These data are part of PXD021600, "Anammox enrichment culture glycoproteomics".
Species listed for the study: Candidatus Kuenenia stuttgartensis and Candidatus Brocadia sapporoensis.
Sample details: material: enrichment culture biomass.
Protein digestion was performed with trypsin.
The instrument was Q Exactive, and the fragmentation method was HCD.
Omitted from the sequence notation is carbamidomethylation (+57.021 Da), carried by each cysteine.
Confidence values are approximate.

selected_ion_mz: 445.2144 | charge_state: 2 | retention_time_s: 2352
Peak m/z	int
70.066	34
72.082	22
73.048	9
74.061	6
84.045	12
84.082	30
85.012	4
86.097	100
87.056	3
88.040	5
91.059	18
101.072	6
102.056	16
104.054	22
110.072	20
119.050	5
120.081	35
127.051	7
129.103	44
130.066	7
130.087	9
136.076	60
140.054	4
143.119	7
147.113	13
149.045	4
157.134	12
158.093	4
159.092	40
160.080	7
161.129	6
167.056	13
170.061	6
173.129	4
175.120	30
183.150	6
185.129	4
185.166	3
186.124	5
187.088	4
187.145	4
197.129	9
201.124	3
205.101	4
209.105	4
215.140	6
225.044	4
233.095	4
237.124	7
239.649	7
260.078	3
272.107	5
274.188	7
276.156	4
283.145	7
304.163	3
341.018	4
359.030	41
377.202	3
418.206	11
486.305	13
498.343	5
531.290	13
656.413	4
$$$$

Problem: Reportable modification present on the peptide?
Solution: None.

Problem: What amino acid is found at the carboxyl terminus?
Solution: Arginine (R).

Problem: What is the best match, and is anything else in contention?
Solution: GDWLQDR [90%]

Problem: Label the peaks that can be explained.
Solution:
mz,ion
84.045,Imm-Q-NH3
86.097,Imm-L/I
88.040,Imm-D
101.072,Imm-Q
158.093,y1-NH3
159.092,Imm-W
175.120,y1
418.206,y3
531.290,y4

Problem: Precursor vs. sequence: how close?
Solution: Calculated m/z: 445.2118; error: +5.9 ppm.

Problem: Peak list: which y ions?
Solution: y1, y3 and y4.

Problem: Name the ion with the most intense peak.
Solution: That peak, m/z 86.097, is Imm-L/I: the immonium ion of leucine or isoleucine.